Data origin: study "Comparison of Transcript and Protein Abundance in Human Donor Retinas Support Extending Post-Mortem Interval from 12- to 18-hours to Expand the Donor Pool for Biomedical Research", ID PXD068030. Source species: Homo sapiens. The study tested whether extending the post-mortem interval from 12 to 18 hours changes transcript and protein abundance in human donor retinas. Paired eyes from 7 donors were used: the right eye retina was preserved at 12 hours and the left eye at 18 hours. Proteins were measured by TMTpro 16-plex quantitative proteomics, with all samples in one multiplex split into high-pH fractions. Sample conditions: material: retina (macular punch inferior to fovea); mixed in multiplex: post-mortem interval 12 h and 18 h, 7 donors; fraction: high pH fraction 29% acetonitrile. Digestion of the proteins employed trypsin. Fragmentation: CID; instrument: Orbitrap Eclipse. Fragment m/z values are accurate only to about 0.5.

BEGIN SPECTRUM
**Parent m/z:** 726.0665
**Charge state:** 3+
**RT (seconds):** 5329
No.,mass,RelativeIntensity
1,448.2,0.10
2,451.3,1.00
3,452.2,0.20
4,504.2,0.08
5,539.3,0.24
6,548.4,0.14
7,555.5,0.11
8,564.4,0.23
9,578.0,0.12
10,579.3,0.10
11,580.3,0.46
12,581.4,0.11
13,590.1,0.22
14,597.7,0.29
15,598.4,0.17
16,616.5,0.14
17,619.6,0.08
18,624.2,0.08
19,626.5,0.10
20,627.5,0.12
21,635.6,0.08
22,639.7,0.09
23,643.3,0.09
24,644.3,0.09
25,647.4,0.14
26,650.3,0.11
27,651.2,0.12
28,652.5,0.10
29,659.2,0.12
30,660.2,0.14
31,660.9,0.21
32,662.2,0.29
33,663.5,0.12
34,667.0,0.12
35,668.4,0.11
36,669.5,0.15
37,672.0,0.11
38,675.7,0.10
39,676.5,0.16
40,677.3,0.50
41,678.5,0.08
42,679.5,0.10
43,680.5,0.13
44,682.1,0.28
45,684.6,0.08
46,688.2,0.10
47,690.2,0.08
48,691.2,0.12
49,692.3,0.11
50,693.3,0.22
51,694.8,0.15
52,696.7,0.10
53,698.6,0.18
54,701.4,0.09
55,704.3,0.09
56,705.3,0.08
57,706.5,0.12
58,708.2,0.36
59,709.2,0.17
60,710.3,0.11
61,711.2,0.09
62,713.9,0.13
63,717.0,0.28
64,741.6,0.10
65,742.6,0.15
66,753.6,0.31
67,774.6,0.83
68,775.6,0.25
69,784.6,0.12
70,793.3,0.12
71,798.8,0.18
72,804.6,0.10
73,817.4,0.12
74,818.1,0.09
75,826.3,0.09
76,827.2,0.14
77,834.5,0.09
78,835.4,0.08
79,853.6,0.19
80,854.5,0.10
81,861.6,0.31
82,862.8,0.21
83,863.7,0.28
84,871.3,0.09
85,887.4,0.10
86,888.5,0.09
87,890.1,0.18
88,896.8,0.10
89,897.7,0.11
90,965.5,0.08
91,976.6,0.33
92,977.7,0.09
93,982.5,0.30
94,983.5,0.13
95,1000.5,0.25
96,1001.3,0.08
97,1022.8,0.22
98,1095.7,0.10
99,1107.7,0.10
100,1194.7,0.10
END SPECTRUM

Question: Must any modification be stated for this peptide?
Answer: Affirmative: a TMTpro tag on the N-terminus, carbamidomethylation on C11 and a TMTpro tag on K14.

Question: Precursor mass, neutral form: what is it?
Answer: 2175.178 Da; that is (m/z − 1.00728) times 3.

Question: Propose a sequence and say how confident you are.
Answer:
1. [TMTpro]-DFLSAGSLVEC[Carbamidomethyl]LEK[TMTpro] (confident, 99%)

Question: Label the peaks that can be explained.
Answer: 451.3 [y1+]; 452.2 [y1+ isotope]; 539.3 [a2+ or b8-H2O++]; 548.4 [b8++]; 580.3 [y2+]; 581.4 [y2+ isotope]; 680.5 [b3+]; 742.6 [b11++]; 965.5 [y5-NH3+]; 982.5 [y5+ or b7+]; 1095.7 [b8+]; 1194.7 [y7+ or b9+]

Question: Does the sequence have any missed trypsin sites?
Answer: The peptide contains none.

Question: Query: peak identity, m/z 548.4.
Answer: The peak at m/z 548.4 is assigned to b8++, which represents the first 8 residues (DFLSAGSL), charge 2+.

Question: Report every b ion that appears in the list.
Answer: b3, b8 and b11.

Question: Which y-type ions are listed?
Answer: y1 and y2.